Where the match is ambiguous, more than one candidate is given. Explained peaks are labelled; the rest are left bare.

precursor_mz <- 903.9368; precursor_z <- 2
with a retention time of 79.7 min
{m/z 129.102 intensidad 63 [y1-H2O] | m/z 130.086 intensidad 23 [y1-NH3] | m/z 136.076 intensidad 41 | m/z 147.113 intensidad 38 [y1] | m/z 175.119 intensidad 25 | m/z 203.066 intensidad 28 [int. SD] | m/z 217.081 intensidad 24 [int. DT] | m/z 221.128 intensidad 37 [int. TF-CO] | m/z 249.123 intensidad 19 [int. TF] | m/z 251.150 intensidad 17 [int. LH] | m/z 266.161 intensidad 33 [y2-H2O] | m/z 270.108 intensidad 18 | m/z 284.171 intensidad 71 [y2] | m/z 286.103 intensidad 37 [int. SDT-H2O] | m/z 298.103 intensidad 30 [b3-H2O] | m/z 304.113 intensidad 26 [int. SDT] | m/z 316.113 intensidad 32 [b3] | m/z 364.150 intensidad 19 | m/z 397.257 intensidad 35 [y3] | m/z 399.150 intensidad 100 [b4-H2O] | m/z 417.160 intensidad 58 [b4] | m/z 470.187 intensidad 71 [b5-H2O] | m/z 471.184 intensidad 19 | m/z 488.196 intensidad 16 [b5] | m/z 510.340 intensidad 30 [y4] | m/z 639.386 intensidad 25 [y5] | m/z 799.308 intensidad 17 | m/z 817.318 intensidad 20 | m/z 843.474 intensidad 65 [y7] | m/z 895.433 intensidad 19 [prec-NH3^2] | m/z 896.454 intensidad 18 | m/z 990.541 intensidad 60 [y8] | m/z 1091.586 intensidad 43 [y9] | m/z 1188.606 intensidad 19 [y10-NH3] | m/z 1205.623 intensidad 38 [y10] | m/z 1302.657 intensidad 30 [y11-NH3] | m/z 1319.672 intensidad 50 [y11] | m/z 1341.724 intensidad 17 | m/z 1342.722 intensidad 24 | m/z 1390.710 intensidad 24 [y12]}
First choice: (ac)-ASDTANNTFGFELLHK (very high, 99%)
PTMs: acetylation on the N-terminus; Chemical formula: C80H119N21O27; Calculated mass: 1805.8584 Da; Precursor error: +0.3 ppm; Explained intensity: 84%; From protein: Proteasome inhibitor PI31 subunit (100122261, A0A7M7G7Z4); Protein's organism: Nasonia vitripennis; Observed mass: 1805.859 Da; Order taken from the database: A1-D3, G10-F11

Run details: The biological source of the sample is Nasonia vitripennis. Proteolytic enzyme: trypsin. These spectra were measured on Q Exactive HF.